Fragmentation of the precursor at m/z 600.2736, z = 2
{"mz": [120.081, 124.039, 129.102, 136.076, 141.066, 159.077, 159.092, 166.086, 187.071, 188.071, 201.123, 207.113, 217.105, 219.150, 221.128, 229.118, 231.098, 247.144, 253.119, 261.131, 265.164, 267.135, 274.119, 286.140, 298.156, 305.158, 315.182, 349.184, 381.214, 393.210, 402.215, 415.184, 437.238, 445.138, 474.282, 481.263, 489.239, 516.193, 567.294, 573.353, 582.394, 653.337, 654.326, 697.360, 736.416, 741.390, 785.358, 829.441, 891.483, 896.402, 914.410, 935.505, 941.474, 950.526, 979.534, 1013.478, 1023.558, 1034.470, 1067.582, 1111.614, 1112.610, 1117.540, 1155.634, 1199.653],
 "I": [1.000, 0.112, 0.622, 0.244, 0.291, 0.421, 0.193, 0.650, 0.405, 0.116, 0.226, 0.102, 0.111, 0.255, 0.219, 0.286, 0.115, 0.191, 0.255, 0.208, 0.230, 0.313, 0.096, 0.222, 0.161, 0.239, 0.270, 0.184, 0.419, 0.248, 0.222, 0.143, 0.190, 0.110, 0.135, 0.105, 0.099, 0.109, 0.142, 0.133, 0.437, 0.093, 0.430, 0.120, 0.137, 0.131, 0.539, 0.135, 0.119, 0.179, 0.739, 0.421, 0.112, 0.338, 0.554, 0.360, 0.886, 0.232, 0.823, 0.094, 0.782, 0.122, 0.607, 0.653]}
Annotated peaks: 166.086 -> y1 +F, 253.119 -> y2 +S, 381.214 -> y3 +K, 567.294 -> y4 +W, 654.326 -> y5 +S, 914.410 -> y7 +EM, 1013.478 -> y8 +V, 187.071 -> b2 +GE, 286.140 -> b3 +V, 415.184 -> b4 +E, 1034.470 -> b9, 896.402 -> y7-H2O, 159.077 -> a2, 402.215 -> SWK internal, 120.081 -> immonium F, 159.092 -> immonium W
Candidate peptides:
- GEVEMSWKSF (prob. 99%)
Modified residues: none
Elemental formula: C54H78N12O17S
Bond coverage: 8 of 9
Protein: Villin-1 (VIL1, P09327)
Location: 151-160

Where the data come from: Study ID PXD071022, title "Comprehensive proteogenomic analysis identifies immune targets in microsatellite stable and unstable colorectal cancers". The sample material stems from Homo sapiens. Experimental condition: material: primary tumor tissue (sigmoid colon); clinical group: colon adenocarcinoma; extract: HLA class I peptides (W6/32 immunoprecipitation). Protease: none. Instrument for these spectra: Orbitrap Ascend.